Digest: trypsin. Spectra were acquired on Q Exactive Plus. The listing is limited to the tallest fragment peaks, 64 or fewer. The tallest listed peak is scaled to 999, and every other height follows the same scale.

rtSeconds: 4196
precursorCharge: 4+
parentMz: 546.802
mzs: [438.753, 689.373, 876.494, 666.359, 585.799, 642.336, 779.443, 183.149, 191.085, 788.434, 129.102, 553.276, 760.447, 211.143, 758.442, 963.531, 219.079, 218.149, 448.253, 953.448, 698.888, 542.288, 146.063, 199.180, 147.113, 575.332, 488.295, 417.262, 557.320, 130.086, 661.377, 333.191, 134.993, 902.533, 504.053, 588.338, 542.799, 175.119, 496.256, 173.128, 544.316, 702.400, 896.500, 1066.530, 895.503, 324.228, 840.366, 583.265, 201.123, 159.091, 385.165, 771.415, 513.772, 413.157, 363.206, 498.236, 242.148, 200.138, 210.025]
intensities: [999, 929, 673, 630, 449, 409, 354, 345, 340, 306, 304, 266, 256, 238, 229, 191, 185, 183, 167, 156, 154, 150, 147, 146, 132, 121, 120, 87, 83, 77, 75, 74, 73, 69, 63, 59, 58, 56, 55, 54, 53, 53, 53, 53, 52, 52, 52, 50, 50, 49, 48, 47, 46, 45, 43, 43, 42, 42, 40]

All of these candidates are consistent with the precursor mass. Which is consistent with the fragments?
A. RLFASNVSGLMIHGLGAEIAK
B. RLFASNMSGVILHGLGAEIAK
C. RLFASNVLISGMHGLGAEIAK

Best fit: C
Matched ions (b and y): 12 for A, 10 for B and 16 for C.

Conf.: very strong, 99%
Peak labels: 129.10: y1-H2O, 130.09: y1-NH3, 147.11: y1, 200.14: y2-H2O, 201.12: y2-NH3, 218.15: y2, 242.15: internal LGA, 413.16: internal SGMH, 417.26: b3, 448.25: y9^2+, 488.30: b4, 513.77: y10^2+, 542.29: y11^2+, 557.32: b5-H2O, 575.33: b5, 585.80: y12^2+, 588.34: y6, 642.34: y13^2+, 661.38: a6, 689.37: b6, 698.89: y14^2+, 758.44: y8, 760.45: a7, 771.42: b7-NH3, 788.43: b7, 895.50: y9, 896.50: y9 isotope, 1066.53: y11-NH3